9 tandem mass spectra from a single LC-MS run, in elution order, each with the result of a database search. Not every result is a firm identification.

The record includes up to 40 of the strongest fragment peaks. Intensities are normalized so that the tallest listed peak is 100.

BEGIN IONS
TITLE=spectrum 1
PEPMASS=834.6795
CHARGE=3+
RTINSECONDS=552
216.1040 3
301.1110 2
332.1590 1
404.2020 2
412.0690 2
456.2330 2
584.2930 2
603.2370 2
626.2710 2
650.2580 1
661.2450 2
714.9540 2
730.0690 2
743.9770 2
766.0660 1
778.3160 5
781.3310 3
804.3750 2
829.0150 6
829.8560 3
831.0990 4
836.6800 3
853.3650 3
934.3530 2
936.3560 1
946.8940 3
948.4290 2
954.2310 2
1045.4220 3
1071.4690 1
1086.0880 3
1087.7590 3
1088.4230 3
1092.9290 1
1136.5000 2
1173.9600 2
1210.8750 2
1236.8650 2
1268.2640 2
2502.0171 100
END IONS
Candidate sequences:
1. SGQSSYGQ[Deamidated]HSSGSSQ[Deamidated]SSGYGQHGSR, probability 0.35
2. SGQ[Deamidated]SSYGQ[Deamidated]HSSGSSQSSGYGQHGSR, probability 0.25
3. SGQSSYGQ[Deamidated]HSSGSSQSSGYGQHGSR picked at isotope +1, probability 0.05
4. SGQ[Deamidated]SSYGQHSSGSSQSSGYGQHGSR picked at isotope +1, probability 0.05
Precursor neutral mass: 2501.017 Da
Identified fragments (best match):
ion	m/z
y4	456.23
y5	584.29
y7	804.38
y9	948.43
y12^2+	626.27
y19^2+	946.89
y22^3+	743.98
b14-17^2+	661.25
prec	2502.02

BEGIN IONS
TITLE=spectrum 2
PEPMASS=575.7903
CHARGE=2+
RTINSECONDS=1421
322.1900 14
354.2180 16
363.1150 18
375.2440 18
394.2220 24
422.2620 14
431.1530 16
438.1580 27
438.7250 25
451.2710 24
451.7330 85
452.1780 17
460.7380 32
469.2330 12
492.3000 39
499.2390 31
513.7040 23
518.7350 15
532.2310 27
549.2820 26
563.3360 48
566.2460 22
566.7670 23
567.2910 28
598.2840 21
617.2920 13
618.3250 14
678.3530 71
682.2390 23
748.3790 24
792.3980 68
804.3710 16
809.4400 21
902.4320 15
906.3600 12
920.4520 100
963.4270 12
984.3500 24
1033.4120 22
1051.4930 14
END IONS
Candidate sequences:
1. VMQNN[Deamidated]AAVFR, probability 0.98
Calculated monoisotopic mass: 1149.5601 Da
Error: +5.2 ppm
Precursor neutral mass: 1149.566 Da
Identified fragments:
ion	m/z
y2	322.19
y4	492.30
y5	563.34
y6	678.35
y7	792.40
y8	920.45
y8^2+	460.74
y9	1051.49

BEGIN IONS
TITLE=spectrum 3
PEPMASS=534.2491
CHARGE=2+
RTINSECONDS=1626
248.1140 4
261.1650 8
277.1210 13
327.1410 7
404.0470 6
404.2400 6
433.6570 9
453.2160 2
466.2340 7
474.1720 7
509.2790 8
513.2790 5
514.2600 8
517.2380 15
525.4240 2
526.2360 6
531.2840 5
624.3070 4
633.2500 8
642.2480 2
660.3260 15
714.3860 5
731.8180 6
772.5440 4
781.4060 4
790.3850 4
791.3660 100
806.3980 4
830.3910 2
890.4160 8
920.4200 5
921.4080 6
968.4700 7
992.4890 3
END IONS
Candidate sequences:
1. FEMEQN[Deamidated]LR, probability 0.55
2. FEMEQ[Deamidated]NLR, probability 0.40
Same sequence; the site is what is uncertain.
Precursor neutral mass: 1066.484 Da
Identified fragments (best match):
ion	m/z
y4	531.28
y5	660.33
y6	791.37
y4-17	514.26

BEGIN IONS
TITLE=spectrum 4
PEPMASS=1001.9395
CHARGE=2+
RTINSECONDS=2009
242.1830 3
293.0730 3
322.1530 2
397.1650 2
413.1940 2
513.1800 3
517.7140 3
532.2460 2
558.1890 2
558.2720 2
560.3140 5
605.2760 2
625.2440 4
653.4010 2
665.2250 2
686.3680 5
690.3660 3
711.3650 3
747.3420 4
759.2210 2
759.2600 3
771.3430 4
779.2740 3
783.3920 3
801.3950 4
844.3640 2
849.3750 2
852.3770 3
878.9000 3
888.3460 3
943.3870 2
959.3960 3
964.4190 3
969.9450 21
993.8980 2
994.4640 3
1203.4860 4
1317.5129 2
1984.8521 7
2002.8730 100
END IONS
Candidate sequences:
1. LDSELKN[Deamidated]MQDM[Oxidation]VEDYR, probability 0.50
Precursor neutral mass: 2001.864 Da
Identified fragments:
ion	m/z
y7	943.39
y10	1317.51
y13^2+	844.36
b5	558.27
b6	686.37
b7	801.40
b7-18	783.39
prec	2002.87

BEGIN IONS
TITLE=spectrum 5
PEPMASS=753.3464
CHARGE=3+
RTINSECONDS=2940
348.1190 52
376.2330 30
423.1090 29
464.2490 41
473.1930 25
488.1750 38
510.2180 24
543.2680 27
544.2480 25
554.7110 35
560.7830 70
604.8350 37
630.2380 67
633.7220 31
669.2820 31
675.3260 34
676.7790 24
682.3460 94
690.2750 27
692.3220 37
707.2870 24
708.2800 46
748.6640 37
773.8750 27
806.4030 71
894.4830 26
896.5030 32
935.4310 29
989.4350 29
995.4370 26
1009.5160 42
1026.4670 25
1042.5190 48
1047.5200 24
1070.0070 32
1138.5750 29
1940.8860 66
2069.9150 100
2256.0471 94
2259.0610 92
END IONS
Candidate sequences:
1. TSQN[Deamidated]SELNNMQ[Deamidated]DLVEDYKK, probability 0.30
2. TSQNSELN[Deamidated]NMQ[Deamidated]DLVEDYKK, probability 0.15
3. TSQN[Deamidated]SELNN[Deamidated]MQDLVEDYKK, probability 0.10
4. TSQ[Deamidated]NSELNNMQ[Deamidated]DLVEDYKK, probability 0.10
Same sequence; the site is what is uncertain.
Precursor neutral mass: 2257.017 Da
Identified fragments (best match):
ion	m/z
y5	682.35
y7	894.48
y8	1009.52
y9	1138.58
y11^2+	692.32
y17	2069.92
b9	989.44
y9-18^2+	560.78
y17-18^2+	1026.47
b6-18	630.24

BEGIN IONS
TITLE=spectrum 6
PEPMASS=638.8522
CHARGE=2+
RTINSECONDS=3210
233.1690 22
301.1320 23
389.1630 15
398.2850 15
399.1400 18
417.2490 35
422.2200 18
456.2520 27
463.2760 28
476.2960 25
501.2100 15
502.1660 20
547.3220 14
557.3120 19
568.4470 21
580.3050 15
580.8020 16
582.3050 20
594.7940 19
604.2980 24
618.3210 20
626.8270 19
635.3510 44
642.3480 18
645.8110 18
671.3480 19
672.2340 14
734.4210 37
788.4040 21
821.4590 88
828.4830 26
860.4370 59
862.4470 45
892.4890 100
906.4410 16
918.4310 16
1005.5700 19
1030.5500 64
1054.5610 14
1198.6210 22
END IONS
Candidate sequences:
1. VN[Deamidated]GLASVFAAGAAK, probability 0.90
Calculated monoisotopic mass: 1275.6823 Da
Error: +5.9 ppm
Precursor neutral mass: 1275.690 Da
Identified fragments:
ion	m/z
y5	417.25
y7	635.35
y8	734.42
y9	821.46
y10	892.49
y11	1005.57
b5	456.25
b7	642.35
b9	860.44
y7-17	618.32
y13-18^2+	580.31
y13-17^2+	580.80

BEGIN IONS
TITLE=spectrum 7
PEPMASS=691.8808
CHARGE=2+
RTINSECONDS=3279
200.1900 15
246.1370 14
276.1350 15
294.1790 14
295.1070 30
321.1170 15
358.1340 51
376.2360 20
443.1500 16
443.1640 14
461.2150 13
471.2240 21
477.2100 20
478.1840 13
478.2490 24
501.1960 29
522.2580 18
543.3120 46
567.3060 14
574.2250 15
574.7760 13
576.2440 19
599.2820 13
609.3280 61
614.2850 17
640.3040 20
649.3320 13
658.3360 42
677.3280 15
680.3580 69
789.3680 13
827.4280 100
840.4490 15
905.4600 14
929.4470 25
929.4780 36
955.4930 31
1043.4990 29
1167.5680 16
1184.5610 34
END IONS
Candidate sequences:
1. LLLNN[Deamidated]GVDPADLK, probability 0.45
Precursor neutral mass: 1381.747 Da
Identified fragments:
ion	m/z
y5	543.31
y6	658.34
y9	929.45
y10	1043.50
y10^2+	522.26
b8	840.45
b6-17	609.33

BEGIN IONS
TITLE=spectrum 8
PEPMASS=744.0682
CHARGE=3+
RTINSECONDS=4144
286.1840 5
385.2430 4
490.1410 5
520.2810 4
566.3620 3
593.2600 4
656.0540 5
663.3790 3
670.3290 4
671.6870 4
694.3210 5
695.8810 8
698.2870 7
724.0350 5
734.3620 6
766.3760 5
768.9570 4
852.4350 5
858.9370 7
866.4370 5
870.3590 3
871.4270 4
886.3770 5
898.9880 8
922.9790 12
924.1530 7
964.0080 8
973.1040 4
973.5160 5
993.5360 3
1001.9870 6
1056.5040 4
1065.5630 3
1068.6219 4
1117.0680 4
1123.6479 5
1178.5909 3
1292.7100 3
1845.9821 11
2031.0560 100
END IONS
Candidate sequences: unassigned
Precursor neutral mass: 2229.183 Da

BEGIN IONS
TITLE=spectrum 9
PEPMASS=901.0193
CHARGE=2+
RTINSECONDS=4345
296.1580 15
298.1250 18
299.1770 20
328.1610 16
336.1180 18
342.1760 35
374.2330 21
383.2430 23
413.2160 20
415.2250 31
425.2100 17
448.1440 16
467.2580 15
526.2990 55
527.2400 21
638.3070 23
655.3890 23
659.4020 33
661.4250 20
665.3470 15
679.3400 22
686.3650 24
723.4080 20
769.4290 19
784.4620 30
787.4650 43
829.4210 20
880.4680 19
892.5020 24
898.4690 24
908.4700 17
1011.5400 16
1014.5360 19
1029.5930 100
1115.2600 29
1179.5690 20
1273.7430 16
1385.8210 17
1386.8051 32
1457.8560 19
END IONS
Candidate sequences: unidentified
Precursor neutral mass: 1800.024 Da

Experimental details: The sample was sourced from Chlamydomonas reinhardtii. The study asks how mitochondrial complex I, including the ferredoxin bridge and carbonic anhydrase domain, is assembled in Chlamydomonas reinhardtii, focusing on the assembly factor NDUFAF3. Mitochondria from a strain with C-terminally 3xFLAG-tagged NDUFAF3 were used for anti-FLAG immunoprecipitations, compared with wild-type mitochondria. Protein G immunoprecipitations with or without TYKY antibodies were also run, and interacting proteins were identified by mass spectrometry. The sample: material: purified mitochondria; extract: immunoprecipitation eluate. Protein cleavage by trypsin. Instrument: Q Exactive.